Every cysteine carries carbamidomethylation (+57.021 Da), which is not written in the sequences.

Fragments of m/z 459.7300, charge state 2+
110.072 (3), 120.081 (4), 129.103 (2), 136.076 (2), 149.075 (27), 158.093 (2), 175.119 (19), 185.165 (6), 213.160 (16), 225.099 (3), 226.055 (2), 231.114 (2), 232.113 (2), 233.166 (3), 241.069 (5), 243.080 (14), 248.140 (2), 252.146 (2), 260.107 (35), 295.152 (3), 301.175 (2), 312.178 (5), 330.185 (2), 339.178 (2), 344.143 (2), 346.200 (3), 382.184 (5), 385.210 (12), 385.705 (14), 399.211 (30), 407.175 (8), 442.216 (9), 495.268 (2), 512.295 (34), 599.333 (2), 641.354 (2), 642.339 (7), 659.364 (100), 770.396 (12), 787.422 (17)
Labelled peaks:
175.119: y1 +R
312.178: y2 +H
399.211: y3 +S
512.295: y4 +I
659.364: y5 +F
330.185: y5²⁺
787.422: y6 +Q
260.107: b2 +MQ
407.175: b3 +F
158.093: y1-NH3
295.152: y2-NH3
382.184: y3-NH3
495.268: y4-NH3
248.140: y4-NH3²⁺
641.354: y5-H2O
642.339: y5-NH3
770.396: y6-NH3
385.210: y6-H2O²⁺
385.705: y6-NH3²⁺
243.080: b2-NH3
232.113: a2
225.099: internal-SH
110.072: immonium H
120.081: immonium F
ID: MQFISHR
Match probability: 90%
Close rivals: -
PTMs: none | Elemental formula: C40H63N13O10S | Theoretical neutral mass: 917.4542 Da | Explained intensity: 80% | Backbone bonds with an ion: 6 of 6 | Protein's organism: Homo sapiens | Precursor neutral mass: 917.445 Da

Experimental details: The biological material was derived from Homo sapiens. Dissociation method: HCD.